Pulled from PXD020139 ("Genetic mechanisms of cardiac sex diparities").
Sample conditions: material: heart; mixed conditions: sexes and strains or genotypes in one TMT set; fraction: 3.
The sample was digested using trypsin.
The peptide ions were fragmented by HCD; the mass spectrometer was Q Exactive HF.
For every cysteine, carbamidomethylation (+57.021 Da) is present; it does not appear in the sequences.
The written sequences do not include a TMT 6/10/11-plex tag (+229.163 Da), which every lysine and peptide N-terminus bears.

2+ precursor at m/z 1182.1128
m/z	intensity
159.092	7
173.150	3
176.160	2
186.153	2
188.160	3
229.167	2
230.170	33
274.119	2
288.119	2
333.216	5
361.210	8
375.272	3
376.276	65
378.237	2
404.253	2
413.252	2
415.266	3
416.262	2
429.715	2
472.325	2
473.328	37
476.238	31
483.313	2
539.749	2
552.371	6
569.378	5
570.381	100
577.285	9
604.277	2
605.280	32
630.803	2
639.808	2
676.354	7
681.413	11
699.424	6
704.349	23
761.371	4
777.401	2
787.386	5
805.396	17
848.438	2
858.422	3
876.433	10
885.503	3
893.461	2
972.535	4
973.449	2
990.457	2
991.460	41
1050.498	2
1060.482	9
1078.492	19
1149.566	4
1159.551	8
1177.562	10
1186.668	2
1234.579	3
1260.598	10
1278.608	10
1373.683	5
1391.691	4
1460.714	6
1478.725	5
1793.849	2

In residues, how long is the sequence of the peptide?
Residue count: 17.

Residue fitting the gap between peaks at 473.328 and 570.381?
Observed 97.053, residue mass 97.053, matched to proline (P).

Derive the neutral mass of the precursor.
2362.211 Da, which is the difference m/z − 1.00728 multiplied by 2.

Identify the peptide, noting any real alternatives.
{"MDEVTADSVTLSWEPPK": 0.99}

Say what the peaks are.
W immonium at 159.092, whole tag at 230.170, int(SW) at 274.119, int(TAD) at 288.119, a1 at 333.216, b1 at 361.210, y1 at 376.276, y2 at 473.328, b2 at 476.238, y3-H2O at 552.371, y3 at 570.381, a3 at 577.285, b3 at 605.280, a4 at 676.354, y4-H2O at 681.413, y4 at 699.424, b4 at 704.349, a5 at 777.401, b5-H2O at 787.386, b5 at 805.396, a6 at 848.438, b6-H2O at 858.422, b6 at 876.433, y5 at 885.503, y6 at 972.535, b7-H2O at 973.449, b7 at 991.460, a8 at 1050.498, b8-H2O at 1060.482, b8 at 1078.492, a9 at 1149.566, b9-H2O at 1159.551, b9 at 1177.562, y8 at 1186.668, b10-H2O at 1260.598, b10 at 1278.608, b11-H2O at 1373.683, b11 at 1391.691, b12-H2O at 1460.714, b12 at 1478.725, b14 at 1793.849

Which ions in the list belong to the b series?
b1, b2, b3, b4, b5, b6, b7, b8, b9, b10, b11, b12 and b14.